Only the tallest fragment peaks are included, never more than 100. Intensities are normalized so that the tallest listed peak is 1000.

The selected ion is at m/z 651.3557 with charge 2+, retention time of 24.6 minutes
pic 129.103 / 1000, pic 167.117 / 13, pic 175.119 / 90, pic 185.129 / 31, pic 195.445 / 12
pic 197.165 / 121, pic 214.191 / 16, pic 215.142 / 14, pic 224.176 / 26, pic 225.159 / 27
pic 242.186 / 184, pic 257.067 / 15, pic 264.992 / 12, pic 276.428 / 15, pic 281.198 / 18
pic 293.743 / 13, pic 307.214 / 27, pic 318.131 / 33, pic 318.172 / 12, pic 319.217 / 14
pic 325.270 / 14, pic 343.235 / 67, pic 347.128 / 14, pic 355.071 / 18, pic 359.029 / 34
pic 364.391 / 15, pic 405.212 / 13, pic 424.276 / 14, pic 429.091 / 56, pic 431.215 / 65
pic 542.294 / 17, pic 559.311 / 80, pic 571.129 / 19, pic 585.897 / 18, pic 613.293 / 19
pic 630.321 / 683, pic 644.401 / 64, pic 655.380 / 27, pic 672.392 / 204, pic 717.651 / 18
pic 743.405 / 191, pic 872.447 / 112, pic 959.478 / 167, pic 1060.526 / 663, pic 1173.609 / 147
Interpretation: KITSEIPQTER
Match confidence: 99%
Modified residues: none | Formula: C55H96N16O20 | Theoretical neutral mass: 1300.6987 Da | Error: -1.4 ppm | Share of listed intensity explained: 64% | Source protein: SAP domain-containing ribonucleoprotein (SARNP, P82979) | Measured neutral mass: 1300.697 Da | Residues the ladder does not order: P7-Q8, T9-E10
Peak identities: [(630.321, "y5"), (1060.526, "y9"), (672.392, "b6"), (743.405, "y6"), (242.186, "b2"), (959.478, "y8"), (1173.609, "y10"), (872.447, "y7"), (175.119, "y1"), (559.311, "b5"), (343.235, "b3"), (431.215, "internal-ITSE"), (644.401, "a6"), (318.131, "internal-TSE"), (225.159, "b2-NH3"), (224.176, "b2-H2O"), (613.293, "y5-NH3"), (214.191, "a2"), (405.212, "y3")]

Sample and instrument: The material is from Homo sapiens. Fragmentation was carried out by HCD.